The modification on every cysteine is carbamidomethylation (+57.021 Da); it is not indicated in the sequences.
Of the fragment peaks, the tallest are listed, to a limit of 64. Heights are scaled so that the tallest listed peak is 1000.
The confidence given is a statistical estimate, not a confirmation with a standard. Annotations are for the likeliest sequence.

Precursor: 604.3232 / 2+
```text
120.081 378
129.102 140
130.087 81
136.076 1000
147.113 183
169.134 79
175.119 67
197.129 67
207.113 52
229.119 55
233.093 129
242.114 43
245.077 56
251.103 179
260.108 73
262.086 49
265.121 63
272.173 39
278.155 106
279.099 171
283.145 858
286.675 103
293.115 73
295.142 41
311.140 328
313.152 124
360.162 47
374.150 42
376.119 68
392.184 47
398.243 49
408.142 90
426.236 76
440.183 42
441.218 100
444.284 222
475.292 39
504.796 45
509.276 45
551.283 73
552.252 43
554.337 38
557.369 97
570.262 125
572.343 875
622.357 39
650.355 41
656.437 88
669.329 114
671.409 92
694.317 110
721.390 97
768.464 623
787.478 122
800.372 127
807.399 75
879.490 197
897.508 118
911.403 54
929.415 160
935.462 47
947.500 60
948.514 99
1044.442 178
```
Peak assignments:
147.113  y1 +K
475.292  y4 +SQI
572.343  y5 +P
286.675  y5 2+
671.409  y6 +V
768.464  y7 +P
897.508  y8 +E
311.140  b2 +FY
440.183  b3 +E
129.102  y1-H2O
130.087  y1-NH3
554.337  y5-H2O
879.490  y8-H2O
283.145  a2
169.134  int. PV-CO
197.129  int. PV
265.121  int. YE-CO
293.115  int. YE
295.142  int. PSQ-H2O
313.152  int. PSQ
426.236  int. PSQI
509.276  int. PVPSQ
622.357  int. PVPSQI
120.081  immonium F
136.076  immonium Y
Hits:
* FYEPVPSQIK (99%)
Explained intensity: 62%; Bonds covered: 6 of 9; Precursor neutral mass: 1206.632 Da

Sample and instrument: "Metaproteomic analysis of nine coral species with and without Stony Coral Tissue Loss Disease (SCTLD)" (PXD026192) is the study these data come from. Recorded for this sample: organism: Diploria labyrinthiformis; material: coral nubbin (tissue with skeleton). Digestion: trypsin. Which instrument? Orbitrap Fusion Lumos.